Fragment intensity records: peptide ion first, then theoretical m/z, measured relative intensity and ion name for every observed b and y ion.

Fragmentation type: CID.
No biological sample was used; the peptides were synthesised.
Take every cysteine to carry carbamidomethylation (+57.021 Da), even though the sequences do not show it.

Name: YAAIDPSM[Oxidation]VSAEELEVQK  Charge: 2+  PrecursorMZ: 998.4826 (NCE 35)
1462.709=999[y13+] 1577.736=469[y14+] 1032.521=363[y9+] 731.858=285[y13++]
534.256=165[b5+] 881.432=153[y16++] 964.444=148[b9+] 1131.589=138[y10+]
789.372=137[y14++] 945.489=103[y8+] 503.282=78[y4+] 845.914=76[y15++]
874.452=76[y7+] 745.409=67[y6+] 374.240=61[y3+] 306.145=57[b3+]
616.366=55[y5+] 1278.625=53[y11+] 1365.657=53[y12+] 865.376=52[b8+]
1493.683=48[b14+] 419.229=44[b4+] 1251.556=36[b12+] 1622.725=35[b15+]
1380.599=35[b13+] 1721.794=34[b16+] 1051.476=34[b10+] 1122.514=32[b11+]
916.951=29[y17++] 718.341=25[b7+] 1690.820=17[y15+] 1849.852=16[b17+]
683.332=13[y12++] 631.309=12[b6+] 516.764=11[y9++] 639.816=7[y11++]
566.298=5[y10++] 1761.858=3[y16+] 1832.895=1[y17+]

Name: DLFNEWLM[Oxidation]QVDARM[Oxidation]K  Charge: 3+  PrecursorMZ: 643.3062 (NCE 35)
850.400=999[y13++] 776.866=404[y12++] 719.844=131[y11++] 655.323=129[y10++]
562.284=62[y9++] 229.118=57[b2+] 505.742=52[y8++] 619.272=32[b5+]
376.187=26[b3+] 490.230=13[b4+] 521.286=11[y4+] 432.224=10[y7++]
805.352=8[b6+] 261.147=7[y4++] 318.660=6[y5++] 918.436=6[b7+]
636.313=5[y5+] 1010.476=5[y8+] 368.195=5[y6++] 863.440=3[y7+]
735.382=3[y6+] 1065.471=2[b8+] 1292.598=2[b10+] 450.249=1[y3+]
294.148=1[y2+] 1193.530=1[b9+] 1407.625=1[b11+]

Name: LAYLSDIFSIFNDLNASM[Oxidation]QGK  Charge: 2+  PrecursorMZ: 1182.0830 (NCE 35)
1240.563=999[y11+] 1587.747=476[y14+] 1093.494=446[y10+] 1440.679=294[y13+]
1123.603=216[b10+] 1353.647=212[y12+] 923.487=204[b8+] 1270.672=201[b11+]
751.340=168[y7+] 637.297=168[y6+] 1499.742=159[b13+] 776.419=151[b7+]
1010.519=144[b9+] 663.335=143[b6+] 864.424=140[y8+] 979.451=124[y9+]
566.260=115[y5+] 479.228=110[y4+] 1884.938=106[b17+] 1008.491=99[y18++]
1797.906=89[b16+] 547.251=61[y10++] 1700.831=59[y15+] 1125.541=59[y20++]
1815.858=54[y16+] 1726.869=54[b15+] 1612.826=54[b14+] 908.433=48[y16++]
677.327=45[y12++] 461.276=37[b4+] 548.308=29[b5+] 1384.715=21[b12+]
794.377=12[y14++] 1902.890=9[y17+]

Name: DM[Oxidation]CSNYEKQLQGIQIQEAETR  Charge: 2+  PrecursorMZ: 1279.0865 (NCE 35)
1144.596=999[y10+] 974.490=754[y8+] 1385.738=536[y12+] 1513.797=372[y13+]
733.348=347[y6+] 846.432=320[y7+] 1641.892=246[y14+] 476.246=180[y4+]
605.289=177[y5+] 1087.574=170[y9+] 1172.435=144[b9+] 1413.577=96[b11+]
1583.683=92[b13+] 1148.055=91[y19++] 787.239=87[b6+] 1024.524=85[y17++]
1770.934=84[y15+] 916.281=80[b7+] 821.450=75[y14++] 1192.031=69[b20++]
1824.825=37[b15+] 707.292=36[b11++] 1044.376=34[b8+] 1711.741=29[b14+]
624.175=29[b5+] 405.209=28[y3+] 1285.519=26[b10+] 1470.599=24[b12+]
1041.467=17[b17++] 1933.998=16[y16+] 643.263=16[b10++] 510.132=14[b4+]
856.374=13[b14++] 423.100=12[b3+] 1952.884=10[b16+] 885.971=10[y15++]
792.345=8[b13++] 693.373=7[y12++] 757.402=3[y13++] 1272.654=1[y11+]